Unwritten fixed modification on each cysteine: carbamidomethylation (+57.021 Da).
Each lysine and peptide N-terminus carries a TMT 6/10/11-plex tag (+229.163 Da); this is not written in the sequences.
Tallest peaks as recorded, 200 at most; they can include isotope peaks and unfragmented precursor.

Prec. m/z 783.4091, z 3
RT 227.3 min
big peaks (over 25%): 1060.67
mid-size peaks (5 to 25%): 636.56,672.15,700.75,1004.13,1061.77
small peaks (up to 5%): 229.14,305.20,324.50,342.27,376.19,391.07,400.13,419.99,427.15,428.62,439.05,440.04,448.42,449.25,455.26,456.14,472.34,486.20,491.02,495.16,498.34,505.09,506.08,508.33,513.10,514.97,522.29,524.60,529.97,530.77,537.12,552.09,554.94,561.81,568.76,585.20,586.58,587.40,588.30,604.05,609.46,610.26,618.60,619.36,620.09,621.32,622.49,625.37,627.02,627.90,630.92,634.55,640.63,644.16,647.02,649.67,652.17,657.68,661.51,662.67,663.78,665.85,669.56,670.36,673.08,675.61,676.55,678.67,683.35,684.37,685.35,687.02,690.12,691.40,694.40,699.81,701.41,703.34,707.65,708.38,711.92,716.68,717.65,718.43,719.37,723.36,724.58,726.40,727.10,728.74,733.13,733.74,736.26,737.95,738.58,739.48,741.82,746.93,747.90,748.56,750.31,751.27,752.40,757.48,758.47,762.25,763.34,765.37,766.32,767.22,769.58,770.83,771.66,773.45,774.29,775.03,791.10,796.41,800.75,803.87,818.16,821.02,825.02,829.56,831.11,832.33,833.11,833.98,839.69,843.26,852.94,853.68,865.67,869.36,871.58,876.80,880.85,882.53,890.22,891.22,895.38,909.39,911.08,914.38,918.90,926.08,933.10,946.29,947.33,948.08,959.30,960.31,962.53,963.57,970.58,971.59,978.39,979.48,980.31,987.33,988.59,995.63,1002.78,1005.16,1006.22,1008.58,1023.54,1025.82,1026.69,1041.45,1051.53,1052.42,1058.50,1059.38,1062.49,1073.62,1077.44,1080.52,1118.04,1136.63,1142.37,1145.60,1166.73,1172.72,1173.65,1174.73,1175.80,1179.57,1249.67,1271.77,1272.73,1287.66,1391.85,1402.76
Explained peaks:
y2: 229.14
y3: 342.27
y7: 757.48
y13++: 663.78
b11++: 718.43
b16++: 926.08
b17++: 1004.13
b18++: 1060.67
y7 M+1: 758.47
Proposed peptide: YEESDLGLLEGGVGDSRLPL [90%]
PTMs: only the fixed ones | Monoisotopic mass: 2347.2110 Da | Mass error: -2.4 ppm | Share of listed intensity explained: 47% | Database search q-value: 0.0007 | Species: Rattus norvegicus | Precursor neutral mass: 2347.205 Da | Residues the ladder does not order: Y1-G7, L8-G11, G12-V13, G14-S16, P19-L20

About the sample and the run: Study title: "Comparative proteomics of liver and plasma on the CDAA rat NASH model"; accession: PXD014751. The sample was obtained from Rattus norvegicus. Sample conditions: strain: Han Wistar (RjHan:WI); time: 12 weeks on diet; diet: CDAA and CSAA animals mixed in one TMT plex. The proteins had been digested by trypsin. Instrument = Orbitrap Fusion Lumos; fragmentation = CID. Expect fragment mass errors of up to 0.5 m/z.